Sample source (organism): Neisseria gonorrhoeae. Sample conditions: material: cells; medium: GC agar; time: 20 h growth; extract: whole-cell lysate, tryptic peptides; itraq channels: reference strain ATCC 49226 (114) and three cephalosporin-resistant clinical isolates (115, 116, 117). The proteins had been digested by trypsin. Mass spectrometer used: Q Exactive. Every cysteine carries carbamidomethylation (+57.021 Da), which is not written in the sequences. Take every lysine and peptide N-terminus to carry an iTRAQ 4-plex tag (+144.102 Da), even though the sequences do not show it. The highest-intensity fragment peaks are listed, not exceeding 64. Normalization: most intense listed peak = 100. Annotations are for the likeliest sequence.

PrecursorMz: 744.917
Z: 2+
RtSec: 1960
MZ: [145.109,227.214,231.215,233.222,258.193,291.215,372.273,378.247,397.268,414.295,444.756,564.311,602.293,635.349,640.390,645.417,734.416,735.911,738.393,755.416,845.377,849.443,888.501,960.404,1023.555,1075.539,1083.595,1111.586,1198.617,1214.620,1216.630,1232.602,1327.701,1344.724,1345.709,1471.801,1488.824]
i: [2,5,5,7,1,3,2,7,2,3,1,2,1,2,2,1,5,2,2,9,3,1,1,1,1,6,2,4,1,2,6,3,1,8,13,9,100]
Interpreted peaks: 291.22 -> y1+ +K, 378.25 -> y2+ +S, 564.31 -> y4+ +GE, 635.35 -> y5+ +A, 734.42 -> y6+ +V, 849.44 -> y7+ +D, 1075.54 -> y9+ +PE, 258.19 -> b1+ +L, 414.30 -> b2+ +R, 640.39 -> b4+ +PE, 755.42 -> b5+ +D, 1111.59 -> b9+, 1198.62 -> b10+ +S, 1214.62 -> y10-NH3+, 397.27 -> b2-NH3+, 738.39 -> b5-NH3+, 1083.60 -> a9+, 735.91 -> precursor-H2O++, 1488.82 -> precursor+, 145.11 -> cleaved tag
Assignment: LRPEDVAGESK - firm
Molecular formula: C58[13C]6H109N17[15N]2O21; Theoretical neutral mass: 1487.8187 Da; Matched intensity: 70%; Cleavages seen: 8 of 10; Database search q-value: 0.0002; Organism: Neisseria gonorrhoeae
Likely interfering peptide: LKDNEYYTR (2+), giving 602.29 -> y4+, 645.42 -> b3+, 845.38 -> y6+, 888.50 -> b5+, 960.40 -> y7+, 1232.60 -> y8+